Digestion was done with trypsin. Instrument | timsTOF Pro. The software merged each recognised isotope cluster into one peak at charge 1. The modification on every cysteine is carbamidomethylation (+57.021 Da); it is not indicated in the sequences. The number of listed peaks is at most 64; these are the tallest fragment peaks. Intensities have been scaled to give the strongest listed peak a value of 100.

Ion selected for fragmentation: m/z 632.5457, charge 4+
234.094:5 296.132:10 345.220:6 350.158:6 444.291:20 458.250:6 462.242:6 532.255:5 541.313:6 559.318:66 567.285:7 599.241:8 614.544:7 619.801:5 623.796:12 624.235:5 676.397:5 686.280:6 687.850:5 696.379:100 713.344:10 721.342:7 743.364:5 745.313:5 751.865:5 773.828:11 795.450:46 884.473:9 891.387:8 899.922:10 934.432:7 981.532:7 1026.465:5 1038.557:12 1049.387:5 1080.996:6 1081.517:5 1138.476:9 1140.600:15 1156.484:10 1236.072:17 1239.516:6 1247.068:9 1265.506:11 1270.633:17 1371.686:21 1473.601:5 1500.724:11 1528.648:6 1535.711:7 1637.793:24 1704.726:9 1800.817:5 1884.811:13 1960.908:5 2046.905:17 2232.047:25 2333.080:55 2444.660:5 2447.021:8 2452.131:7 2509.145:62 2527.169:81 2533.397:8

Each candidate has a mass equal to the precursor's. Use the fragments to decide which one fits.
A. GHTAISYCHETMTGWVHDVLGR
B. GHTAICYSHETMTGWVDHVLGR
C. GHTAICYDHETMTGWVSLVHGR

Option A, GHTAISYCHETMTGWVHDVLGR. A count of matched b and y ions gives 20 for A, 17 for B and 4 for C.

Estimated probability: 99%
Assigned peaks:
296.132: b3
345.220: y3
444.291: y4
462.242: b5-H2O
541.313: y5-H2O
559.318: y5
567.285: b6
696.379: y6
745.313: b13 2+
773.828: b14 2+
795.450: y7
981.532: y8
1038.557: y9
1080.996: y18 2+
1138.476: b10-H2O
1156.484: b10
1239.516: b11-H2O
1270.633: y11
1371.686: y12
1500.724: y13
1528.648: b14-H2O
1637.793: y14
1960.908: y16
2232.047: y19
2333.080: y20
2452.131: y21-H2O
2527.169: parent